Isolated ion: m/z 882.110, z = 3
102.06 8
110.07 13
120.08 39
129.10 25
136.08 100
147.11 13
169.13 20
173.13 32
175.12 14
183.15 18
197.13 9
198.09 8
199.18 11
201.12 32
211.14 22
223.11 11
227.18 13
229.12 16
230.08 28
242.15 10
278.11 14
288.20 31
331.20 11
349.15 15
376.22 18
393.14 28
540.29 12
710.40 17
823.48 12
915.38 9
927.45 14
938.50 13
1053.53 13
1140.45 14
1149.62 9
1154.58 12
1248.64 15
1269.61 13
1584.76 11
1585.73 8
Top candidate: LSYNDGAILIDSLDTN[+0.9840]DIGLHDLR (90%)
Modifications: deamidation on N16; Chemical formula: C114H182N30O42; Share of listed intensity explained: 61%; Precursor neutral mass: 2643.308 Da; Residues whose order the peaks leave open: L1-S2, Y3-I10, D11-L13, G19-L20, H21-D22
Marked peaks: 110.07 [imm H], 136.08 [imm Y], 173.13 [a(2)], 175.12 [y(1)], 199.18 [IL-CO internal], 201.12 [b(2)], 227.18 [IL internal], 229.12 [ID internal], 230.08 [ND internal], 242.15 [GAI internal], 278.11 [YN internal], 288.20 [y(2)], 393.14 [YND internal], 540.29 [y(4)], 710.40 [y(6)], 823.48 [y(7)], 938.50 [y(8)], 1053.53 [y(9)], 1154.58 [y(10)], 1269.61 [y(11)], 1584.76 [y(14)]

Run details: The specimen is from Drosophila melanogaster. Enzyme used for proteolysis: trypsin. Acquisition: HCD on Q Exactive.